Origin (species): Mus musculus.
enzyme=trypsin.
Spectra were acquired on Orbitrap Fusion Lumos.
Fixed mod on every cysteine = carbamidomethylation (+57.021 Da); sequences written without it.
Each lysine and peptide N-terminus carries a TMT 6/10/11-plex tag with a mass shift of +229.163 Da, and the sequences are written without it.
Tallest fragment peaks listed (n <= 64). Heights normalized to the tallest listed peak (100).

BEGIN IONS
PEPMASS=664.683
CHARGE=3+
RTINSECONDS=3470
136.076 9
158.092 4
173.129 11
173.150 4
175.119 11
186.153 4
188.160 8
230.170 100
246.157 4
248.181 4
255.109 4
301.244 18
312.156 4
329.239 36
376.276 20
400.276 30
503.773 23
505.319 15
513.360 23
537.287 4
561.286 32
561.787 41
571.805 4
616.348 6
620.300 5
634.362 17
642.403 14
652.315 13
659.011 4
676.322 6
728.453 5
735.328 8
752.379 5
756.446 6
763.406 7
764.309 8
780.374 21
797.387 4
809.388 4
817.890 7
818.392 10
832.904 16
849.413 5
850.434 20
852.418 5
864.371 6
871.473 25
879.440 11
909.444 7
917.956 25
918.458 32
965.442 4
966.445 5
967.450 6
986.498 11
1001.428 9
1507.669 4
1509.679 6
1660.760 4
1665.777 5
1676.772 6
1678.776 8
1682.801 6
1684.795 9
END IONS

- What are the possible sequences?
  VALENDDRSEEEK - confident

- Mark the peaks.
  376.276	y1
505.319	y2
634.362	y3
763.406	y4
850.434	y5
503.773	y6(2+)
561.286	y7(2+)
329.239	b1
400.276	b2
513.360	b3
642.403	b4
756.446	b5
871.473	b6
986.498	b7
571.805	b8(2+)
616.348	y3-H2O
301.244	a1
728.453	a5
659.011	precursor-NH3(3+)
230.170	tag ion
561.787	y7(2+) isotope

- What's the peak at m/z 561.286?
  m/z 561.286 represents y7(2+), namely the last 7 residues (DRSEEEK), charge 2+.